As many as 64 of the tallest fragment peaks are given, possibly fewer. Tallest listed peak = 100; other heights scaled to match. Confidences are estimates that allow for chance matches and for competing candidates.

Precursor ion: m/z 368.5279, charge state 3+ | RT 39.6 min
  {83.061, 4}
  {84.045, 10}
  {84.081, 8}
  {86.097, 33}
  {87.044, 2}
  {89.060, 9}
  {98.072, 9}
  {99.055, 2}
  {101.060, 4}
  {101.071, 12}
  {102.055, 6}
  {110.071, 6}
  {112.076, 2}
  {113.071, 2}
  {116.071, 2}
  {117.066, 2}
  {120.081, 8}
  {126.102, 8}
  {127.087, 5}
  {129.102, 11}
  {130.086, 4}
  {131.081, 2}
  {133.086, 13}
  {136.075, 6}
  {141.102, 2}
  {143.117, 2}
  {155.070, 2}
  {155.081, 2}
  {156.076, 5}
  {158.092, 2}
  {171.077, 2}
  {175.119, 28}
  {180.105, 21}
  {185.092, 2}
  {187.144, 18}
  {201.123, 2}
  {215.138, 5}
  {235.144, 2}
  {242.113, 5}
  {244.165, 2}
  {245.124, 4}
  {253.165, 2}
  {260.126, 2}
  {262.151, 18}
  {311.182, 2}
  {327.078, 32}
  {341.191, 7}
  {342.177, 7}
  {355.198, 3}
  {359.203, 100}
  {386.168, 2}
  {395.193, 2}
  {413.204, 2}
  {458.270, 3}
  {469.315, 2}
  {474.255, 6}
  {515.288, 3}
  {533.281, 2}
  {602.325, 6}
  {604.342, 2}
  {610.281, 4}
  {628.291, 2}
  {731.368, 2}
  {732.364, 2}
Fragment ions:
84.045 immonium E-18
86.097 immonium L/I
102.055 immonium E
131.081 a2
158.092 y1-17
175.119 y1
180.105 y3(2+)
185.092 int PS
187.144 int TL-28
215.138 int TL
242.113 b3-18
245.124 y2-17
260.126 b3
262.151 y2
341.191 y3-18
342.177 y3-17
355.198 b4-18
359.203 y3
458.270 y4
515.288 y5
602.325 y6
628.291 b7-18
731.368 y7
Proposed peptides:
- ASTLESGVPSR - 0.99
Theoretical neutral mass: 1102.5619 Da
Precursor mass error: +0.0 ppm
Backbone bonds with an ion: 8 of 10
Precursor neutral mass: 1102.562 Da

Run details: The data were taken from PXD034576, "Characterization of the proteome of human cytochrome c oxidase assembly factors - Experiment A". Origin (species): Homo sapiens. Conditions of this sample: strain: HEK293T; material: cultured kidney cells. The protease here was trypsin. Tandem mass spectra were obtained on LTQ Orbitrap.